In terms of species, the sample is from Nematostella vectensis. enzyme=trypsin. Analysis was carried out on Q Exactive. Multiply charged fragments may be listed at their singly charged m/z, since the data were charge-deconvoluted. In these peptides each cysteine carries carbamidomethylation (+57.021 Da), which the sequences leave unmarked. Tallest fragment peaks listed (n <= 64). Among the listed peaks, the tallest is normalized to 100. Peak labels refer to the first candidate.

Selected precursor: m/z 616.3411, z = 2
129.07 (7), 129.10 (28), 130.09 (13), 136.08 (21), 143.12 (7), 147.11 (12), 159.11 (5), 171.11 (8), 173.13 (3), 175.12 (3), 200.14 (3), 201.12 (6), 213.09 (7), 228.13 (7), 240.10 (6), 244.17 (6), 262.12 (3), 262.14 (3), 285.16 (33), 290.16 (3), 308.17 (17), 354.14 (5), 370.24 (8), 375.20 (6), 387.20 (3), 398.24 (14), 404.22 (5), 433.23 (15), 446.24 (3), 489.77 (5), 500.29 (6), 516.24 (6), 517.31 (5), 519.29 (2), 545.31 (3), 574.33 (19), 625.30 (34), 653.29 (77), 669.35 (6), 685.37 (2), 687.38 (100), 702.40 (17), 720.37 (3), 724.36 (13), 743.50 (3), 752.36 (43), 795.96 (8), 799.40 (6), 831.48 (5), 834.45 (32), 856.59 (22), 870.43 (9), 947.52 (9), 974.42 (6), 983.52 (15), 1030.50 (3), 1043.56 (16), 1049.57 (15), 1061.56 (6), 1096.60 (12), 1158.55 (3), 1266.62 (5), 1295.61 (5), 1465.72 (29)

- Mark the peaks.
  143.12 [a2]; 171.11 [b2]; 175.12 [y1]; 285.16 [b3]; 370.24 [a4]; 375.20 [int(NLF)]; 398.24 [b4]; 519.29 [y5]; 545.31 [b5]; 687.38 [y7]; 834.45 [y8]; 947.52 [y9]; 1043.56 [y10-18]; 1061.56 [y10]

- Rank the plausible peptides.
  AVNLFPAGTVSR, 0.98

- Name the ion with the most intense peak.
  m/z 687.38 is due to y7, that is, the last 7 residues (PAGTVSR), charge 1+.